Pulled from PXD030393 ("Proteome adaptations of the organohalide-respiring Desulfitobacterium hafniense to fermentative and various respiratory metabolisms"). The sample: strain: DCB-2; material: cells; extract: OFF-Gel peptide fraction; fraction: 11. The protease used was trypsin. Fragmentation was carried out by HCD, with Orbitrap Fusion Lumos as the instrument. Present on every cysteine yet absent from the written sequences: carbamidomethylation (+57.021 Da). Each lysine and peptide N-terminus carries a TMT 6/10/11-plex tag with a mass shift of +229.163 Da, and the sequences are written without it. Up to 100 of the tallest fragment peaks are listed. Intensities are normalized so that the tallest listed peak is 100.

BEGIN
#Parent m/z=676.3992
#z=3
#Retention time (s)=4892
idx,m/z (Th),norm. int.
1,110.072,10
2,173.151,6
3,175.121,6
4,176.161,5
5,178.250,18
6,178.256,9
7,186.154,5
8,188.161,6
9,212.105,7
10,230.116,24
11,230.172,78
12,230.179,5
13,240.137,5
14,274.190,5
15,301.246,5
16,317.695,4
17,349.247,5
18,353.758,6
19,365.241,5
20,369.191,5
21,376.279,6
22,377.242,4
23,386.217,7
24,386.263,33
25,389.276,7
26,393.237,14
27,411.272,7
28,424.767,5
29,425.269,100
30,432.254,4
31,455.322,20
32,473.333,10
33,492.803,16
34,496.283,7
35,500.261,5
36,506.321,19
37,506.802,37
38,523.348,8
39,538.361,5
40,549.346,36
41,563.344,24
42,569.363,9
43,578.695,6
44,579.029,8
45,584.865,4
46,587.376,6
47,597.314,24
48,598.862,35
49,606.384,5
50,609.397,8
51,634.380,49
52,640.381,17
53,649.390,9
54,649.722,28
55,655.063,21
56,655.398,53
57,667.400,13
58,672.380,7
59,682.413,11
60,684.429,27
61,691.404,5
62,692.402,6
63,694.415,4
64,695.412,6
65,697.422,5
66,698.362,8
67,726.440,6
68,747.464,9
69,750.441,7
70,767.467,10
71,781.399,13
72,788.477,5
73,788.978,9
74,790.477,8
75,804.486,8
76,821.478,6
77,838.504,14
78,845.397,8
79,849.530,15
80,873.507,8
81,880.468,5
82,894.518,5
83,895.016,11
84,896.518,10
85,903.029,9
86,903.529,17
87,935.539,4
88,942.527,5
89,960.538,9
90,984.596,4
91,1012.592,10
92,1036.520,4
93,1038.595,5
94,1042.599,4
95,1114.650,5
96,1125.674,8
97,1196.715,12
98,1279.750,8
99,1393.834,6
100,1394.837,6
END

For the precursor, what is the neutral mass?
Result 2026.176 Da; calc: (m/z − 1.00728) × 3.

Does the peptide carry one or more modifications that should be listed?
Yes, this peptide has oxidation on M7.

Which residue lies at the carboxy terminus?
N, that is, asparagine.

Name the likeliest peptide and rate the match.
#1 FKDYIAM[+15.9949]PKPN, 99%

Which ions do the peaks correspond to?
425.269 (b3^2+) | 230.172 (whole tag) | 506.802 (b4^2+) | 598.862 (b6^2+) | 684.429 (y4) | 563.344 (b5^2+) | 230.116 (y2) | 655.063 (precursor-64^3+) | 849.530 (b3) | 838.504 (y6-64) | 667.400 (y4-17) | 1196.715 (b6) | 767.467 (y5-64) | 1012.592 (b4) | 569.363 (y3-18) | 1125.674 (b5) | 1279.750 (b7-64) | 212.105 (y2-18) | 672.380 (b7^2+) | 587.376 (y3) | 1114.650 (y8-64) | 349.247 (a1) | 984.596 (a4) | 377.242 (b1)

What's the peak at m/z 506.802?
The annotation at m/z 506.802 is b4^2+, which stands for the first 4 residues (FKDY), charge 2+.

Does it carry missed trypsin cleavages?
Total missed: 1 (after K2).